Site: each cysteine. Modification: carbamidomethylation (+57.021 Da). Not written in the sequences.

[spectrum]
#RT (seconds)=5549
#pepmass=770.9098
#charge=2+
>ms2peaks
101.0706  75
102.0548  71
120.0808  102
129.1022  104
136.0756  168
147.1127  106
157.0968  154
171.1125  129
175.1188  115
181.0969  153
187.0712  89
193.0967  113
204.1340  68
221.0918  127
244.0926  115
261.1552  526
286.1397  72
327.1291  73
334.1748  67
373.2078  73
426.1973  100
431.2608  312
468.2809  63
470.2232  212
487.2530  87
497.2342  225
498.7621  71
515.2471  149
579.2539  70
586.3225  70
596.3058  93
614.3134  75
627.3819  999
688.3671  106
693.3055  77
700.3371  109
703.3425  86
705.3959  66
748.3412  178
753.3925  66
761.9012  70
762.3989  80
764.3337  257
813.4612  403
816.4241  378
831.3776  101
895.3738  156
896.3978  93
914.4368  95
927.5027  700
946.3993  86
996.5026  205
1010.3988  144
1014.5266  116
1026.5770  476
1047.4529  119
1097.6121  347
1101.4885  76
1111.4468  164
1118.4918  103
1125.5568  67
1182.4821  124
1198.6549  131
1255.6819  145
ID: VGEGTAVNWPVGIGGK - 99%
PTMs: none; Calculated monoisotopic mass: 1539.8045 Da; Mass error: +0.3 ppm; Intensity explained: 58%; Backbone bonds with an ion: 12 of 15; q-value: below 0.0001; Neutral mass: 1539.805 Da
Interpreted peaks: 147.1127 y1 | 204.1340 y2 | 261.1552 y3 | 431.2608 y5 | 627.3819 y7 | 813.4612 y8 | 927.5027 y9 | 1026.5770 y10 | 1097.6121 y11 | 1198.6549 y12 | 1255.6819 y13 | 157.0968 b2 | 286.1397 b3 | 515.2471 b6 | 614.3134 b7 | 914.4368 b9 | 426.1973 b5-H2O | 497.2342 b6-H2O | 596.3058 b7-H2O | 129.1022 a2 | 487.2530 a6 | 586.3225 a7 | 761.9012 prec-H2O++ | 762.3989 prec-NH3++ | 171.1125 int AV | 187.0712 int GE | 244.0926 int GEG | 102.0548 immonium E
Probably co-isolated: IPSAVGYQPTLATDMGQM[+15.9949]QER [z=3] - 175.1188 y1 | 468.2809 b5 | 579.2539 y4 | 688.3671 b7 | 764.3337 y6 | 816.4241 b8 | 895.3738 y7 | 1010.3988 y8 | 1014.5266 b10 | 1111.4468 y9 | 1182.4821 y10

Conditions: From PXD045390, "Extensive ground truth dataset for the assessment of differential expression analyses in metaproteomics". The enzyme used for digestion was trypsin. Instrument: Orbitrap Exploris 480 (fragmentation by HCD).